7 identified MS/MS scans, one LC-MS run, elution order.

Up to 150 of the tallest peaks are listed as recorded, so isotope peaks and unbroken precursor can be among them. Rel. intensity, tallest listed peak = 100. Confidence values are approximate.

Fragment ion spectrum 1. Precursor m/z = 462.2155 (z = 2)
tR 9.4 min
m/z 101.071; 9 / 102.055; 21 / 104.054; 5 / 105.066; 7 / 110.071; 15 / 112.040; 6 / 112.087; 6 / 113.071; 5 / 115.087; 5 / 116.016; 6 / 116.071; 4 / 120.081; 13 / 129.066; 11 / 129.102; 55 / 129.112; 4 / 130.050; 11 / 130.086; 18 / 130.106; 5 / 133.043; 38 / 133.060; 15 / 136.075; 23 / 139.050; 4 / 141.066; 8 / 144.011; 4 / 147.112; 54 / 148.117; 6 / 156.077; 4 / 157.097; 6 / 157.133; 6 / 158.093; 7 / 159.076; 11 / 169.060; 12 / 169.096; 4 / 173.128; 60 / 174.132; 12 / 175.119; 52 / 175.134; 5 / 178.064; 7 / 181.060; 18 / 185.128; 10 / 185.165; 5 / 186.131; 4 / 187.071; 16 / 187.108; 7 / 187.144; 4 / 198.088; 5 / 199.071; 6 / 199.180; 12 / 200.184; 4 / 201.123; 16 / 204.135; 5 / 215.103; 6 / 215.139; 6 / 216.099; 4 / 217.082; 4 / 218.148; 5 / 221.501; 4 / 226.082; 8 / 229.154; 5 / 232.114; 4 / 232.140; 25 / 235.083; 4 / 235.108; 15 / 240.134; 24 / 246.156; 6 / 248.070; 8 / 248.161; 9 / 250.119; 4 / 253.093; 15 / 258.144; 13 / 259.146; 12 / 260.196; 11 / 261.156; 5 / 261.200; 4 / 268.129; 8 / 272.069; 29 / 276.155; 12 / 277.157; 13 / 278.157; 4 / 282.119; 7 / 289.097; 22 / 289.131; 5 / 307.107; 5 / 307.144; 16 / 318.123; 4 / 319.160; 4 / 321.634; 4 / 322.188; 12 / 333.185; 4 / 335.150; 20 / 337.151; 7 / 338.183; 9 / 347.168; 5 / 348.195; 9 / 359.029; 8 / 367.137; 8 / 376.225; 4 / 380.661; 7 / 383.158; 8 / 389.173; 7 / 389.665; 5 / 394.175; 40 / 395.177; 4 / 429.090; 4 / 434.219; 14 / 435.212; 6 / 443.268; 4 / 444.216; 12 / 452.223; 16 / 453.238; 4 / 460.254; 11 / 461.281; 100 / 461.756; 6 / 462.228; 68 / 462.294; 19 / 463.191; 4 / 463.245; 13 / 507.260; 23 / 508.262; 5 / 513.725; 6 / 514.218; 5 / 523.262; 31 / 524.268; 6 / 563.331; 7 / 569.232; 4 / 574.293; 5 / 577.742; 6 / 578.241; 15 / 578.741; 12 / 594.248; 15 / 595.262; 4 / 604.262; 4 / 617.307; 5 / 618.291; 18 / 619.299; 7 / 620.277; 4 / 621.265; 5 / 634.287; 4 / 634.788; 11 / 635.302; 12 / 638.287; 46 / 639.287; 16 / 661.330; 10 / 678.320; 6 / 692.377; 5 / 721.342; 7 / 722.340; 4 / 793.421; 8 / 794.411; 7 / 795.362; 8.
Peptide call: EGVDANYR - 0.99
Backbone bonds with an ion: 6 of 7; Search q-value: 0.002; Order not fixed by the main ion series: E1-G2
Fragment ions: [(175.119, "y(1)"), (638.287, "y(5)"), (523.262, "y(4)"), (136.075, "Y immonium"), (102.055, "a(1)"), (639.287, "y(5) 13C"), (452.223, "y(3)"), (187.071, "b(2)"), (258.144, "a(3)"), (169.060, "b(2)-H2O"), (159.076, "a(2)"), (338.183, "y(2)"), (268.129, "b(3)-H2O"), (383.158, "b(4)-H2O"), (158.093, "y(1)-NH3"), (112.087, "R-NH3 immonium"), (524.268, "y(4) 13C"), (621.265, "y(5)-NH3"), (129.112, "R immonium"), (620.277, "y(5)-H2O")]

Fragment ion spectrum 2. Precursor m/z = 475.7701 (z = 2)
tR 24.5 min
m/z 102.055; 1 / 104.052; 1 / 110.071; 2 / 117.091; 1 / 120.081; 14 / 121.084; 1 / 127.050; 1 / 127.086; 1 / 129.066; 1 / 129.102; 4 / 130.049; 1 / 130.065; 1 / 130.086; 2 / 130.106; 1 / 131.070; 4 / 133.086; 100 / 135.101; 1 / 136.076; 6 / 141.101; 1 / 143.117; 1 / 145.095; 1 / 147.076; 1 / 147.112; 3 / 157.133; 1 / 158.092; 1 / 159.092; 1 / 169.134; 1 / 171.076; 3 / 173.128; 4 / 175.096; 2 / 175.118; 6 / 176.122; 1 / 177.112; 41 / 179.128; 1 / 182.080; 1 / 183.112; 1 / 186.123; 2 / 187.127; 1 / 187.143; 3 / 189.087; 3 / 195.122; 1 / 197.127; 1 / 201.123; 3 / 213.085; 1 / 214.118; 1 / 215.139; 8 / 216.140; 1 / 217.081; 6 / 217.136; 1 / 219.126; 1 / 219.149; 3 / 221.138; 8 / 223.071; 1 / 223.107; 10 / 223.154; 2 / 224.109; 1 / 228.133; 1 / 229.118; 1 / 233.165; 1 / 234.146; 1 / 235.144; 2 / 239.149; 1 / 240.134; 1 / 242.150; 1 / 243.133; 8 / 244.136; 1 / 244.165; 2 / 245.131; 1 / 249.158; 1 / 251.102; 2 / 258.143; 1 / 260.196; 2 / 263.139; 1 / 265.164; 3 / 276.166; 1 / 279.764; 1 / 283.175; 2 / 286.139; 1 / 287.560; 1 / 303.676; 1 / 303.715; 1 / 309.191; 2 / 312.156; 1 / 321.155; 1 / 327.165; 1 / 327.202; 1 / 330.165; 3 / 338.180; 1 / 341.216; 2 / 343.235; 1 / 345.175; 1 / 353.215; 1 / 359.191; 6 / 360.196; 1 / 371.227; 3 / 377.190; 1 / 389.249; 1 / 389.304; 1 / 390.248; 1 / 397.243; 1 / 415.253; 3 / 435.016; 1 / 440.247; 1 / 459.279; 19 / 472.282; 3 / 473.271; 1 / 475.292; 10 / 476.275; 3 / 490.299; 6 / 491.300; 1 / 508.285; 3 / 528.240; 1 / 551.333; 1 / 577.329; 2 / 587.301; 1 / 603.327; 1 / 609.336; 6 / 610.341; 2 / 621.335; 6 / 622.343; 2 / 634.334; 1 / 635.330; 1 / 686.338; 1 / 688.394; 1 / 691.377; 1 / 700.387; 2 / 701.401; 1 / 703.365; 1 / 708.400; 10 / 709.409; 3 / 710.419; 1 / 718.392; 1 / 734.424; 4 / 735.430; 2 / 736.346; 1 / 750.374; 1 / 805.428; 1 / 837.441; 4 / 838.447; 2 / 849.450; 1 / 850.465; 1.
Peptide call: IEVTGIYR - 0.90
Backbone bonds with an ion: 6 of 7; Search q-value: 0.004; Order not fixed by the main ion series: G5-I6
Fragment ions: [(708.400, "y(6)"), (243.133, "b(2)"), (215.139, "a(2)"), (175.118, "y(1)"), (136.076, "Y immonium"), (609.336, "y(5)"), (837.441, "y(7)"), (709.409, "y(6) 13C"), (508.285, "y(4)"), (838.447, "y(7) 13C"), (610.341, "y(5) 13C"), (102.055, "E immonium"), (216.140, "a(2) 13C"), (176.122, "y(1) 13C"), (338.180, "y(2)"), (158.092, "y(1)-NH3"), (691.377, "y(6)-NH3"), (321.155, "y(2)-NH3"), (244.136, "b(2) 13C"), (710.419, "y(6) 13C2")]

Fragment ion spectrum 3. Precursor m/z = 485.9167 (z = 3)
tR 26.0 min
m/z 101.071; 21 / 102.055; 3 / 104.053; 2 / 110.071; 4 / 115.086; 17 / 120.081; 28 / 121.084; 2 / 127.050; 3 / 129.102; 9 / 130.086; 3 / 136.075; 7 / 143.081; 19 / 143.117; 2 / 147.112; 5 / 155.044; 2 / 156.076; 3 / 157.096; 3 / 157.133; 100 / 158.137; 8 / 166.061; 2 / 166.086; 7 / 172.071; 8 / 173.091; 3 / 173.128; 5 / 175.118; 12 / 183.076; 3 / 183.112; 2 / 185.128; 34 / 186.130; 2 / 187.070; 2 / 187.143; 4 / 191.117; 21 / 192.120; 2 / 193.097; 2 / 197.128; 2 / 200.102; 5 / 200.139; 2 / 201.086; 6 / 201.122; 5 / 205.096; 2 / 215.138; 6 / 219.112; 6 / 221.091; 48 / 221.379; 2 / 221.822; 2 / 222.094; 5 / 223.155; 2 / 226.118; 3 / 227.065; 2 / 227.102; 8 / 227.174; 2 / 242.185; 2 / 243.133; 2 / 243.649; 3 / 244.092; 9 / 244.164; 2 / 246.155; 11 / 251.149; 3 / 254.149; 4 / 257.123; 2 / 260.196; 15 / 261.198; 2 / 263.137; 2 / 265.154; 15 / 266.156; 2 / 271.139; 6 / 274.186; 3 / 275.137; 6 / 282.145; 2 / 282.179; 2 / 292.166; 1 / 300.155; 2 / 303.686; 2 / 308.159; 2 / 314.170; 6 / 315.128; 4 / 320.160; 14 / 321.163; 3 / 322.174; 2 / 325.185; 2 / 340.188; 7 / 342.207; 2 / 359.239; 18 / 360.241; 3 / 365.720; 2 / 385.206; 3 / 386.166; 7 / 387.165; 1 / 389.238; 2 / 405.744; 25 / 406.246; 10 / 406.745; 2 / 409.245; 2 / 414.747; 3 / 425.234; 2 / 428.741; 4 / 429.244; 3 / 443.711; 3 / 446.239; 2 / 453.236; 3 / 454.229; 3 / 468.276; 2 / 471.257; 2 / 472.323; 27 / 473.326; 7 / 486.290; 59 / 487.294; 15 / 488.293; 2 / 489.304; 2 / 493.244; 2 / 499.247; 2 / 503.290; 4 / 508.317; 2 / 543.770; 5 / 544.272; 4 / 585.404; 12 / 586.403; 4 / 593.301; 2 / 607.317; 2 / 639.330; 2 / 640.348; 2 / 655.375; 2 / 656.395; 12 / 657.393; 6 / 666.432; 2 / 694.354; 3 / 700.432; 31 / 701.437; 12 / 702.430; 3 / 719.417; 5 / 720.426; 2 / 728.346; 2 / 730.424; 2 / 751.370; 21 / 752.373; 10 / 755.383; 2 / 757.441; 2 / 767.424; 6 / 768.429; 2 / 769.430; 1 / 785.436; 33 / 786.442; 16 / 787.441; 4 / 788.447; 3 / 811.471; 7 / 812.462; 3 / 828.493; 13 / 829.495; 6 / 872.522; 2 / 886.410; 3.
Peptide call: GNVVTVMDHGASLR - 0.90
Backbone bonds with an ion: 9 of 13; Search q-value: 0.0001; Species: Arabidopsis thaliana; Order not fixed by the main ion series: G1-N2, G10-L13
Fragment ions: [(175.118, "y(1)"), (172.071, "b(2)"), (271.139, "b(3)"), (543.770, "y(10) 2+"), (110.071, "H immonium"), (544.272, "y(10) 2+ 13C"), (503.290, "y(5)"), (453.236, "b(5)-H2O"), (886.410, "y(8)"), (443.711, "y(8) 2+"), (454.229, "b(5)-NH3"), (593.301, "y(11) 2+"), (755.383, "y(7)"), (640.348, "y(6)"), (155.044, "b(2)-NH3"), (471.257, "b(5)"), (104.053, "M immonium"), (493.244, "y(9) 2+")]
Probably co-isolated: AAQDILLAR/2 at m/z 485.78, with b(2) 143.081, y(2) 246.155, y(3) 359.239, b(4) 386.166, y(4) 472.323, b(5) 499.247, y(5) 585.404, y(6) 700.432, y(7) 828.493

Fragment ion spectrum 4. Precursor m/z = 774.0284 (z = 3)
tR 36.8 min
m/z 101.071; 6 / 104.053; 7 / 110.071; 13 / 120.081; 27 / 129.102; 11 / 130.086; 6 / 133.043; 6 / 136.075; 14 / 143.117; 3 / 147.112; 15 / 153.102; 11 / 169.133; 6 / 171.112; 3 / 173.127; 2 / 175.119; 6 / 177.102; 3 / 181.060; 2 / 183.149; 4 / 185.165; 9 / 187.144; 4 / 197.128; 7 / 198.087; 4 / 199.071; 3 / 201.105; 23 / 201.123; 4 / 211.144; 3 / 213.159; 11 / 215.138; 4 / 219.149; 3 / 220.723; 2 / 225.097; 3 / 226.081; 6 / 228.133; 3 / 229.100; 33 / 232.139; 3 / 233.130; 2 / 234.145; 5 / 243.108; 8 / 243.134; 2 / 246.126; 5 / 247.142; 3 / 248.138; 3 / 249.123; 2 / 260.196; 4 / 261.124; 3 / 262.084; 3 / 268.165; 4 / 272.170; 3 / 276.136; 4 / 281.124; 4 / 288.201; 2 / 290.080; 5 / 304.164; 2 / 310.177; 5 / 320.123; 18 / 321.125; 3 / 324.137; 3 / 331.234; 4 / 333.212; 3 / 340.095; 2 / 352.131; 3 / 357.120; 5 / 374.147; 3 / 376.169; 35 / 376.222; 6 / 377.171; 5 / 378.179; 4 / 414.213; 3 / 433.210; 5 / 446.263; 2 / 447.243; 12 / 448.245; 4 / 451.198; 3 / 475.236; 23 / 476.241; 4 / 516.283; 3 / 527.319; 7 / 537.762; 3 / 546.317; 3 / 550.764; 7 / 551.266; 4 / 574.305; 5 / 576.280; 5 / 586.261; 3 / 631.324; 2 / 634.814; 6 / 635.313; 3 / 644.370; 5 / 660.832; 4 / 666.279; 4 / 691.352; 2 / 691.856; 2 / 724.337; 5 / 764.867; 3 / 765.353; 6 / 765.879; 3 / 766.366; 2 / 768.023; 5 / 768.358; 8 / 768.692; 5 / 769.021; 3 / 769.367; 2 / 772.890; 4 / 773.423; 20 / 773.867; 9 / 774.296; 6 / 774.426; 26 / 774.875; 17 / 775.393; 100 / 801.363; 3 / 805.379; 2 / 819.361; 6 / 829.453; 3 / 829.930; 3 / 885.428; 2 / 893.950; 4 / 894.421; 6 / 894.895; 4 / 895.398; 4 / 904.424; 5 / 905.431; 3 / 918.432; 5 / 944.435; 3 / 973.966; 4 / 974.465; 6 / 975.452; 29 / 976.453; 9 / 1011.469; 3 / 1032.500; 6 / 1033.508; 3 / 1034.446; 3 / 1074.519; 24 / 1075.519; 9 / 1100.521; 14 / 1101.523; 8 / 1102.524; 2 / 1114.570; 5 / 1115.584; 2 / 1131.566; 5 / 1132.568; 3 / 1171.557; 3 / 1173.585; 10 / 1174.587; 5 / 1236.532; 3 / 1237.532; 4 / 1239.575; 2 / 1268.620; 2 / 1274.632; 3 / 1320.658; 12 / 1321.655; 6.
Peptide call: QNMC(cam)EIYLHVQTNNEDAIK - 0.99
Backbone bonds with an ion: 12 of 18; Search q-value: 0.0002; Order not fixed by the main ion series: Q1-N2, E5-Y7, T12-E15
Fragment ions: [(147.112, "y(1)"), (136.075, "Y immonium"), (110.071, "H immonium"), (129.102, "y(1)-H2O"), (768.358, "p-NH3 3+"), (243.108, "b(2)"), (104.053, "M immonium"), (130.086, "y(1)-NH3"), (634.814, "y(11) 2+"), (1032.500, "y(9)"), (133.043, "C(cam) immonium"), (974.465, "y(16) 2+ 13C"), (226.081, "b(2)-NH3"), (101.071, "a(1)"), (357.120, "b(3)-NH3"), (904.424, "y(8)"), (768.023, "p-H2O 3+"), (768.692, "p-NH3 3+ 13C"), (1131.566, "y(10)"), (973.966, "y(16) 2+"), (893.950, "y(15) 2+"), (260.196, "y(2)"), (331.234, "y(3)"), (586.261, "b(9)-H2O 2+"), (374.147, "b(3)"), (1033.508, "y(9) 13C"), (1034.446, "b(8)-H2O"), (635.313, "y(11) 2+ 13C"), (414.213, "YLH internal"), (1132.568, "y(10) 13C"), (225.097, "b(2)-H2O"), (769.021, "p-NH3 3+ 13C2"), (905.431, "y(8) 13C"), (1268.620, "y(11)"), (885.428, "y(15)-NH3 2+"), (691.352, "y(12) 2+"), (446.263, "y(4)"), (691.856, "y(12) 2+ 13C")]

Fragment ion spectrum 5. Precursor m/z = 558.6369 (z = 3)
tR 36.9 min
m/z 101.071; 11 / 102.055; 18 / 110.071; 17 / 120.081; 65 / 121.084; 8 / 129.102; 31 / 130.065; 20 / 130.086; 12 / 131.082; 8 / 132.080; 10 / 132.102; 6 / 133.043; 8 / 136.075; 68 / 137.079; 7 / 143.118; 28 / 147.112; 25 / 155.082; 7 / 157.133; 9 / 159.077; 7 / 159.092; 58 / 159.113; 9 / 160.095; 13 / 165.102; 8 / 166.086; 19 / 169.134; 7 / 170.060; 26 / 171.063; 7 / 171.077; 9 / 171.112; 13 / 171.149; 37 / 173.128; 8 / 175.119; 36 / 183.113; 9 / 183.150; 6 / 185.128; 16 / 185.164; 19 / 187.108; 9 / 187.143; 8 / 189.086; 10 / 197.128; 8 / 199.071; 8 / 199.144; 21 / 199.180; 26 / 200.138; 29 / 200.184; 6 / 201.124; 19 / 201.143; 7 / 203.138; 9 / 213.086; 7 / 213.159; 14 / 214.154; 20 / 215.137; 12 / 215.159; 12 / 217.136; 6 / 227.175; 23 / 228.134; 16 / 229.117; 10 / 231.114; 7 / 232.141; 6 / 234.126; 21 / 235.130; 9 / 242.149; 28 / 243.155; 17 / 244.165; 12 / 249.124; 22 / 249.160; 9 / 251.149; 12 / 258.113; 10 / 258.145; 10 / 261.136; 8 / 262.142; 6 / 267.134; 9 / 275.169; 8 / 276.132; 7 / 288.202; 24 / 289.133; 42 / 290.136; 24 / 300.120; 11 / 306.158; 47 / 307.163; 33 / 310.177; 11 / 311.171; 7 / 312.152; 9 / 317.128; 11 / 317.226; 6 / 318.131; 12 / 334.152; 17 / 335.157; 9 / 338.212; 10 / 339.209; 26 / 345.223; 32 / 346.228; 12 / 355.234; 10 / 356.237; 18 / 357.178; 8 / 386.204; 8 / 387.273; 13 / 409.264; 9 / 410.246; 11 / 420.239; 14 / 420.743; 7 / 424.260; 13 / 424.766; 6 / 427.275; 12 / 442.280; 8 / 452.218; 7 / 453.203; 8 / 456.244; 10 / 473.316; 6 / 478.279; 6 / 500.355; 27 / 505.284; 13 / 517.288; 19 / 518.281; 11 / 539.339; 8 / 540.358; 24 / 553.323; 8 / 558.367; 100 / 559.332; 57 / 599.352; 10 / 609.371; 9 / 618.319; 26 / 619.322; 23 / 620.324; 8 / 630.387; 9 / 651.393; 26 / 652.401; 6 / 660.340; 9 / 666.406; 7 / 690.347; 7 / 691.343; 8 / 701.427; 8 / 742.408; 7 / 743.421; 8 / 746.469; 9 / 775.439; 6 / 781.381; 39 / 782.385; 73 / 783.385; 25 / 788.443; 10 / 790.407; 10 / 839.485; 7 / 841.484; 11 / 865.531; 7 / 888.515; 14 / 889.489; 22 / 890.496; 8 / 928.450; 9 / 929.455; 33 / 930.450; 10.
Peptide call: VVEGAVTETSALLEQK - 0.90
Backbone bonds with an ion: 9 of 15; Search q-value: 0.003; Order not fixed by the main ion series: E3-A5, V6-E8, L13-E14
Fragment ions: [(171.149, "a(2)"), (129.102, "y(1)-H2O"), (147.112, "y(1)"), (889.489, "y(8)"), (199.144, "b(2)"), (517.288, "y(4)"), (102.055, "E immonium"), (130.086, "y(1)-NH3"), (310.177, "b(3)-H2O"), (101.071, "Q immonium"), (258.145, "y(2)-NH3"), (456.244, "b(5)"), (788.443, "y(7)"), (630.387, "y(5)"), (386.204, "y(3)-H2O"), (701.427, "y(6)"), (890.496, "y(8) 13C"), (275.169, "y(2)")]

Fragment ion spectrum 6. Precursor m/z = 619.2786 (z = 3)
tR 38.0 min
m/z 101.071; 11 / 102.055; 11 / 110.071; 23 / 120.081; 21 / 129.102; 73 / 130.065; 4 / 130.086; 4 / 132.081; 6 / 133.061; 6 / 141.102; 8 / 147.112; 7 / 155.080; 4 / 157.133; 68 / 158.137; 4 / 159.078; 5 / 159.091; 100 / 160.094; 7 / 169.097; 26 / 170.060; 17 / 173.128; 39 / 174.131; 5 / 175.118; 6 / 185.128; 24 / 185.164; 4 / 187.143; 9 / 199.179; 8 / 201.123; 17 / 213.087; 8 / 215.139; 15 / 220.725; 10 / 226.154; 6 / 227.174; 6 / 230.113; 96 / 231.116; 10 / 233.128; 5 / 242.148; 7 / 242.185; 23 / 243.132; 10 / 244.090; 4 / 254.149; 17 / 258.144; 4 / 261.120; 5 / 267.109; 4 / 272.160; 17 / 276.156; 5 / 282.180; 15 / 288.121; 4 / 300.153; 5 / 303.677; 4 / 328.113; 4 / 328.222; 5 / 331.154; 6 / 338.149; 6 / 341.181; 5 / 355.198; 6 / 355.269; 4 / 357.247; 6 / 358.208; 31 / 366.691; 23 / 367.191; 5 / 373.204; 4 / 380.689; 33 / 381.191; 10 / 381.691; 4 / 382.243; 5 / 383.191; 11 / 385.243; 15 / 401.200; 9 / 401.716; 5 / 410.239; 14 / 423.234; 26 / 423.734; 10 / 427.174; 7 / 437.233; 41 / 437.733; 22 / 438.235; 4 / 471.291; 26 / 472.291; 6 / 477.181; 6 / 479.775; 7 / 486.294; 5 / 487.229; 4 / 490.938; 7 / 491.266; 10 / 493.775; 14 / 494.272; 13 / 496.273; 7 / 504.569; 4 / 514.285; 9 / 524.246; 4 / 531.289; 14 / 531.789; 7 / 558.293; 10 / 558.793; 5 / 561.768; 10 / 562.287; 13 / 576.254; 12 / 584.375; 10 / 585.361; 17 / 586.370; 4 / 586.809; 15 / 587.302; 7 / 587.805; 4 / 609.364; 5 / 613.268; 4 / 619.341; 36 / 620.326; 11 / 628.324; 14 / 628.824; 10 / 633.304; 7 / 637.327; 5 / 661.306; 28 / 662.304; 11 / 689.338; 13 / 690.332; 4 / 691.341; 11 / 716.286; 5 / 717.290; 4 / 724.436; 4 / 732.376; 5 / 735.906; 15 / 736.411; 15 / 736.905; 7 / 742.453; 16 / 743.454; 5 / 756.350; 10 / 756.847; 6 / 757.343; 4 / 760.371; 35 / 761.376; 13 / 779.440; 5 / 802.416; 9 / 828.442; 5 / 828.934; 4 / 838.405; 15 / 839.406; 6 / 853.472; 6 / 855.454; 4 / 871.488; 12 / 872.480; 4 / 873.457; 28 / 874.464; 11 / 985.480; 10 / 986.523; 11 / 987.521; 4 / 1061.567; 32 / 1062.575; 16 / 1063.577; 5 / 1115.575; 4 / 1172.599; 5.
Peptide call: QDTPYEHFFEATNTR - 0.90
Backbone bonds with an ion: 9 of 14; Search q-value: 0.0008; Species: Arabidopsis thaliana; Order not fixed by the main ion series: Q1-D2, P4-E6, T12-T14
Fragment ions: [(110.071, "H immonium"), (120.081, "F immonium"), (838.405, "y(7)"), (562.287, "y(5)"), (101.071, "a(1)"), (691.341, "y(6)"), (102.055, "E immonium"), (756.350, "y(12) 2+"), (985.480, "y(8)"), (491.266, "y(4)"), (561.768, "y(9) 2+"), (427.174, "b(7)-H2O 2+"), (756.847, "y(12) 2+ 13C"), (175.118, "y(1)"), (839.406, "y(7) 13C"), (716.286, "b(6)-H2O"), (504.569, "y(12) 3+"), (757.343, "y(12) 2+ 13C2"), (244.090, "b(2)"), (613.268, "p-H2O 3+"), (328.113, "b(3)-NH3"), (717.290, "b(6)-H2O 13C")]

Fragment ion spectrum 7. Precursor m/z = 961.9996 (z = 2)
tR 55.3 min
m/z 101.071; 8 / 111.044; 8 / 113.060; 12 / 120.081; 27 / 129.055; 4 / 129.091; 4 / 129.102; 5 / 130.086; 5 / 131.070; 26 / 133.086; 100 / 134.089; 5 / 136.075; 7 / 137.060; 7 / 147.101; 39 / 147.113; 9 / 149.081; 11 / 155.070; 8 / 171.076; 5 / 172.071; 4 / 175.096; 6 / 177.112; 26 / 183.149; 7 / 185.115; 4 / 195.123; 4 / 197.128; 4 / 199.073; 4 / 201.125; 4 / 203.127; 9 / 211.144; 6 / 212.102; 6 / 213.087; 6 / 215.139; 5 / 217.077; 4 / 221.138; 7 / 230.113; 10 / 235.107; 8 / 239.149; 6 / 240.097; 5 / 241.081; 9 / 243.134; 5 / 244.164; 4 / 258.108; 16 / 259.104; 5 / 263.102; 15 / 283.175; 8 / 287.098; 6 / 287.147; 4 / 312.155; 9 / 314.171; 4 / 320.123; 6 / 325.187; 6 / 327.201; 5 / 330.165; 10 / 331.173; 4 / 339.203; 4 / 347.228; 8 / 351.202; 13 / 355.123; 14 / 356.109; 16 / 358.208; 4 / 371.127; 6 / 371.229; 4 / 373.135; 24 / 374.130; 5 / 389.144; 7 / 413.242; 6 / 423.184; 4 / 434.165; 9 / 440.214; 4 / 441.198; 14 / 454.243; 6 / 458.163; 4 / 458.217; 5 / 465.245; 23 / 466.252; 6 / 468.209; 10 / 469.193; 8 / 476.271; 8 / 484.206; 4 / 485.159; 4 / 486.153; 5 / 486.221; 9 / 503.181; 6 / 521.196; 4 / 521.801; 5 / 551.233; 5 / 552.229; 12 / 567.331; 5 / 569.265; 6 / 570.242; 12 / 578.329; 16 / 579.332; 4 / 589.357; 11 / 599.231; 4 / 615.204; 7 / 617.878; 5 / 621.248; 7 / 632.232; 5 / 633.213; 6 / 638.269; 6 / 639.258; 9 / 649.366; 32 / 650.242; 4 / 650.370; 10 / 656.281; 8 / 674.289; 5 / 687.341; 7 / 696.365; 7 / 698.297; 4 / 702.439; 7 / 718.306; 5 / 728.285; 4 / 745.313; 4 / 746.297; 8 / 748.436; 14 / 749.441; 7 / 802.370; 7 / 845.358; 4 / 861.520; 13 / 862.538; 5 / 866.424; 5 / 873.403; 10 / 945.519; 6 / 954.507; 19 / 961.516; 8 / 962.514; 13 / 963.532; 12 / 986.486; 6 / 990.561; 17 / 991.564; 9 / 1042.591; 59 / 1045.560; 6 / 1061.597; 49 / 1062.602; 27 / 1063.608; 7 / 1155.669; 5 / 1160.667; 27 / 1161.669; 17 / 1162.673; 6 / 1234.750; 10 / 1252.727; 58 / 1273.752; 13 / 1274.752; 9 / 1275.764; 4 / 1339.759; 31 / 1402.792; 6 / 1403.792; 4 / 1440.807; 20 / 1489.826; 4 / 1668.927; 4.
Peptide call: FDGNSELVAELVALNGFK - 0.99
Backbone bonds with an ion: 15 of 17; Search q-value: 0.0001; Order not fixed by the main ion series: F1-D2, G16-F17
Fragment ions: [(1061.597, "y(10)"), (649.366, "y(6)"), (1062.602, "y(10) 13C"), (120.081, "F immonium"), (1160.667, "y(11)"), (465.245, "y(4)"), (990.561, "y(9)"), (1161.669, "y(11) 13C"), (578.329, "y(5)"), (263.102, "b(2)"), (748.436, "y(7)"), (1273.752, "y(12)"), (861.520, "y(8)"), (351.202, "y(3)"), (650.370, "y(6) 13C"), (330.165, "SEL internal"), (1274.752, "y(12) 13C"), (147.113, "y(1)"), (434.165, "b(4)"), (991.564, "y(9) 13C"), (312.155, "SEL-H2O internal"), (235.107, "a(2)"), (746.297, "b(7)-NH3"), (749.441, "y(7) 13C"), (1063.608, "y(10) 13C2"), (320.123, "b(3)"), (1402.792, "y(13)"), (287.098, "DGN internal"), (633.213, "b(6)-NH3"), (413.242, "ELVA internal"), (1162.673, "y(11) 13C2"), (466.252, "y(4) 13C"), (259.104, "GNS internal"), (130.086, "y(1)-NH3"), (129.102, "y(1)-H2O"), (632.232, "b(6)-H2O"), (374.130, "DGNS internal"), (579.332, "y(5) 13C"), (1403.792, "y(13) 13C"), (1489.826, "y(14)"), (650.242, "b(6)"), (1275.764, "y(12) 13C2"), (314.171, "AEL internal"), (745.313, "b(7)-H2O"), (521.196, "b(5)")]

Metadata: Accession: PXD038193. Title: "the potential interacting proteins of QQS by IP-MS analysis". Sample from Arabidopsis thaliana. Recorded for this sample: material: anthers; time: flower stage 12-15; genotype: wild type; extract: anti-FLAG immunoprecipitation. Enzymatic digestion was performed using trypsin. The peptide ions were fragmented by HCD; the mass spectrometer was LTQ.